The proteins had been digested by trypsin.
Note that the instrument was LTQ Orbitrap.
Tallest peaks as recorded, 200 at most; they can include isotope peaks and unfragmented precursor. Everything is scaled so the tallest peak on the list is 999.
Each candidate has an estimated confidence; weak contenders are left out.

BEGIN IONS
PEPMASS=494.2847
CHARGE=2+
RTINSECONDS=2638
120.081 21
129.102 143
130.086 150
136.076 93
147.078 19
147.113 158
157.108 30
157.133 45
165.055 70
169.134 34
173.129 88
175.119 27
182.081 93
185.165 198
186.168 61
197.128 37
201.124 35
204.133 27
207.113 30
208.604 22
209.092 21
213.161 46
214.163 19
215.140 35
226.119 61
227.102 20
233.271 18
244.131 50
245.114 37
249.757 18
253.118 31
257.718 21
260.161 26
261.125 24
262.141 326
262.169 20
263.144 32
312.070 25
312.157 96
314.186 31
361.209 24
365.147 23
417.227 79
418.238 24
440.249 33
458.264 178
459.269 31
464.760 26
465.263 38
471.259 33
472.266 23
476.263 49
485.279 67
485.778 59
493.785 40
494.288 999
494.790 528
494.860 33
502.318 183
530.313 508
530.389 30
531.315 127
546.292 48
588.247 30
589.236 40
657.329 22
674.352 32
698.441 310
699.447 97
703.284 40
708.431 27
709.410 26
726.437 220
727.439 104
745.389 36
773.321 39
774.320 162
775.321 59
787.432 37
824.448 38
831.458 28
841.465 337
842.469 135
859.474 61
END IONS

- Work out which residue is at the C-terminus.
  Residue: lysine (K).

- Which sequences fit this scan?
  RPYIPVDK
Probability: 99%

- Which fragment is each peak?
  494.288: p++, 494.790: p++ isotope, 530.313: b4, 841.465: b7, 262.141: y2, 698.441: a6, 726.437: b6, 502.318: a4, 458.264: y4, 147.113: y1, 130.086: y1-NH3, 129.102: y1-H2O, 842.469: b7 isotope, 531.315: b4 isotope, 727.439: b6 isotope, 699.447: a6 isotope, 312.157: PVD internal, 136.076: immonium Y, 417.227: b3, 485.279: p-H2O++, 485.778: p-H2O++ isotope, 244.131: y2-H2O, 824.448: b7-NH3, 245.114: y2-NH3, 197.128: PV internal, 169.134: PV-CO internal, 440.249: y4-H2O, 471.259: PYIP internal, 263.144: y2 isotope, 314.186: b5++, 459.269: y4 isotope, 831.458: y7, 708.431: b6-H2O, 709.410: b6-NH3, 361.209: y3, 261.125: PY internal

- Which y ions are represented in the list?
  y1, y2, y3, y4 and y7.

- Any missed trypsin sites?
  There are none.

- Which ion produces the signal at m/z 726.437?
  m/z 726.437 corresponds to b6, i.e. the first 6 residues (RPYIPV), charge 1+.

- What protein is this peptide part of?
  ATP synthase gamma chain 1, chloroplastic (ATPC1, Q01908), residues 180 to 187; the same sequence is also encoded elsewhere (other genes: 1).